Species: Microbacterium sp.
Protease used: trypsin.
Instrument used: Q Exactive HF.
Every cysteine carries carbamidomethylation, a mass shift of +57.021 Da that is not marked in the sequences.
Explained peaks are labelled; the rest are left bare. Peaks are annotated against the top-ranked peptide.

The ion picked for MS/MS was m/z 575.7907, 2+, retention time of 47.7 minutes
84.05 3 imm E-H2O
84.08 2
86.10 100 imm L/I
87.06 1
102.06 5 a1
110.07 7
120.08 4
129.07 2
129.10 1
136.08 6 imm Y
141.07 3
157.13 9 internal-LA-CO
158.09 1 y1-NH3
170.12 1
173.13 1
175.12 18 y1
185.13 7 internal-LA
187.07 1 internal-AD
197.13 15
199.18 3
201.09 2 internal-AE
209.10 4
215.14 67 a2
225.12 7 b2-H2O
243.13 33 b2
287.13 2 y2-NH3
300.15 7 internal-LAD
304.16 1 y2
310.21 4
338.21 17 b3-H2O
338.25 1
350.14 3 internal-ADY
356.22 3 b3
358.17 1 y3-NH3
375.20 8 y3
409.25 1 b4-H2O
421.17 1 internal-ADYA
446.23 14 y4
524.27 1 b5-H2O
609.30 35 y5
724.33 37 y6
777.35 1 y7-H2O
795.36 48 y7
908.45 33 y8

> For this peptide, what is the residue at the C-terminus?
Arginine (R).

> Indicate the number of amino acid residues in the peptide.
Its length is 10 residues.

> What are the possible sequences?
* ELLADYAAER	near certain, 99%

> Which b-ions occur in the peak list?
b2 and b3.